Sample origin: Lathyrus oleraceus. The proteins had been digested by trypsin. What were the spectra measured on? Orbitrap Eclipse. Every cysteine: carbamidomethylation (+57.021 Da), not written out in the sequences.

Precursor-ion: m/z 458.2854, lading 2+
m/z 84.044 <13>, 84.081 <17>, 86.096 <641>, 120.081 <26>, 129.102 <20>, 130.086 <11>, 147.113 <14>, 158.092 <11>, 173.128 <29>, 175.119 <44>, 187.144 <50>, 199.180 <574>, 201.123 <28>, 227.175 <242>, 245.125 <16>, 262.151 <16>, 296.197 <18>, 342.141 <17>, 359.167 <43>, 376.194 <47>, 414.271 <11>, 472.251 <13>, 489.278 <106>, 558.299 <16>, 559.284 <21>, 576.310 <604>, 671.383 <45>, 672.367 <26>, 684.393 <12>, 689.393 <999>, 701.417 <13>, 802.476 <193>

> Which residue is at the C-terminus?
Residue: arginine (R).

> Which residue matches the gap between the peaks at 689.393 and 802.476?
That is a gap of 113.083, so it matches leucine or isoleucine (L/I) (residue mass 113.084).

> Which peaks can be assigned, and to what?
y1 = 175.119, y2 = 262.151, y3 = 376.194, y4 = 489.278, y5 = 576.310, y6 = 689.393, y7 = 802.476, b2 = 227.175, y1-NH3 = 158.092, y2-NH3 = 245.125, y3-NH3 = 359.167, y4-NH3 = 472.251, y5-H2O = 558.299, y5-NH3 = 559.284, y6-H2O = 671.383, y6-NH3 = 672.367, a2 = 199.180, IS-CO internal = 173.128, IS internal = 201.123, imm(L/I) = 86.096

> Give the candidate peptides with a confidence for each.
ILISLNSR
Assignment confidence: 99%
Not ruled out: -

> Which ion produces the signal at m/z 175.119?
Ion y1 is the peak at m/z 175.119: the last residue (R), charge 1+.

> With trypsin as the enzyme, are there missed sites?
Missed sites: 0.

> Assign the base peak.
mz=689.393; ion=y6; description=the last 6 residues (ISLNSR), charge 1+